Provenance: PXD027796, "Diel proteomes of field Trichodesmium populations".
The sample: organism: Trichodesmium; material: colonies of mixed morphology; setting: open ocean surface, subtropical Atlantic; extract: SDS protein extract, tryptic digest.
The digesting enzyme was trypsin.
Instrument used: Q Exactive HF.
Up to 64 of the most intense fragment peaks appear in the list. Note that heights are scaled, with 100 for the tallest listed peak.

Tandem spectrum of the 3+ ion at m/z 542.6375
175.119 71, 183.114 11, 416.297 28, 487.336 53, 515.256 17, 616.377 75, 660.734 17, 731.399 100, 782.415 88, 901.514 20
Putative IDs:
1) TDARAPLGLDEAIKR - almost certain
Mods: none; Theoretical neutral mass: 1624.8897 Da; Matched intensity: 94%; Neutral mass: 1624.891 Da; Stretches of unproven order: T1-A5, P6-L7, I13-K14
Fragment annotation:
y1: 175.119
y3: 416.297
y4: 487.336
y5: 616.377
y6: 731.399
y8: 901.514
b5: 515.256
b8: 782.415